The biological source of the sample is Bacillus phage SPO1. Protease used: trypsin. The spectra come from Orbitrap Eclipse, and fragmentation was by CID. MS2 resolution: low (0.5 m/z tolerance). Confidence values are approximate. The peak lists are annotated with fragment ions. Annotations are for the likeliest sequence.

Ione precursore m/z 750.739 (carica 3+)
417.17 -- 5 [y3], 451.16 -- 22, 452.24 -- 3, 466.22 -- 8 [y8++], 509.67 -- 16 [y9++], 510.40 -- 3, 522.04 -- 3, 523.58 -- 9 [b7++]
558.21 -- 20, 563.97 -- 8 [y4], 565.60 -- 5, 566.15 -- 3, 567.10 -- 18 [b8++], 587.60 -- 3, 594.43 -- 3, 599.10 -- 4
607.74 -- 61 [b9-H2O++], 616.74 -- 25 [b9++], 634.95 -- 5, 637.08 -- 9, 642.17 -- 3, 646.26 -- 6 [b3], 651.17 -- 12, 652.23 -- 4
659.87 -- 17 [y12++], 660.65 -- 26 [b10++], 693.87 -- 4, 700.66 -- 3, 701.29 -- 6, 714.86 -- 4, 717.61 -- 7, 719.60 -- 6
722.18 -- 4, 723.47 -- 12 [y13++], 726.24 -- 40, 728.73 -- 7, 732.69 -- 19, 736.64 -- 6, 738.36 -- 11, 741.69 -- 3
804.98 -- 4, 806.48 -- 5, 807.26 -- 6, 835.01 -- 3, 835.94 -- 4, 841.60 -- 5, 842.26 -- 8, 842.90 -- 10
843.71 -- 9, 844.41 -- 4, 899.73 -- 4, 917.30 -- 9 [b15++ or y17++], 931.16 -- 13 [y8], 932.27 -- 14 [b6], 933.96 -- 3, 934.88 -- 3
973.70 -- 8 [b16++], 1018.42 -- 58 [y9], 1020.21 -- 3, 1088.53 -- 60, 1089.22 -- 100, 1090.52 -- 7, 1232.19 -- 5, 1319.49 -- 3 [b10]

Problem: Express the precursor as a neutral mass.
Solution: 2249.195 Da [(m/z − 1.00728) × 3].

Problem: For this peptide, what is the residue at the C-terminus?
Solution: It is arginine (R).

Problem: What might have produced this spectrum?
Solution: (+304.21)-LVESAQNSVSPAQAFIER
Confidence: 0.99